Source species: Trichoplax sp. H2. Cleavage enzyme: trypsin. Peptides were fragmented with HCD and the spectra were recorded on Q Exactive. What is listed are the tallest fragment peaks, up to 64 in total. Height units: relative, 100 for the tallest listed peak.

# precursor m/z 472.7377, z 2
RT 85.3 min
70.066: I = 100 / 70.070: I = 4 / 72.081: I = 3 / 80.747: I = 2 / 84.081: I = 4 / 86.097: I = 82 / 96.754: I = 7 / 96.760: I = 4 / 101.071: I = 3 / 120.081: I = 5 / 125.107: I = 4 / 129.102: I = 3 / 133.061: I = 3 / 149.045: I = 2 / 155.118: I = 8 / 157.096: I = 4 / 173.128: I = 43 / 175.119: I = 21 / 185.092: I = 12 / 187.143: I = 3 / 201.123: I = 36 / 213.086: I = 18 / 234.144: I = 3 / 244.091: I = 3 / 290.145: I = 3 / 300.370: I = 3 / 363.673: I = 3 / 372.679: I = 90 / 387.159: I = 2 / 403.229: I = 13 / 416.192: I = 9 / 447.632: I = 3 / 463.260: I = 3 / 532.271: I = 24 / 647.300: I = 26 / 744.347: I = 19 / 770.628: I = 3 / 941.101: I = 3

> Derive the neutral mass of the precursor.
Multiplying (m/z − 1.00728) by 2 gives a neutral mass of 943.461 Da.

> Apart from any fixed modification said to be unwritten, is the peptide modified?
No, nothing to report.

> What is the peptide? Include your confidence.
LSPDEIDR, probability 99%

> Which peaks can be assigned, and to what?
70.066 imm. P, 86.097 imm. L/I, 157.096 SP-CO internal, 173.128 a2, 175.119 y1, 185.092 SP internal, 201.123 b2, 213.086 PD internal, 290.145 y2, 363.673 y6-H2O^2, 372.679 y6^2, 403.229 y3, 416.192 y7^2, 532.271 y4, 647.300 y5, 744.347 y6

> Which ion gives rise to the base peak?
Ion: imm. P. m/z: 70.066. Corresponds to the immonium ion of proline.

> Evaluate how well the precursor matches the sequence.
With a calculated m/z of 472.7378, the error comes to -0.2 ppm.

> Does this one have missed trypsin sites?
Count: 0.

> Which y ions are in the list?
y1, y2, y3, y4, y5, y6 and y7.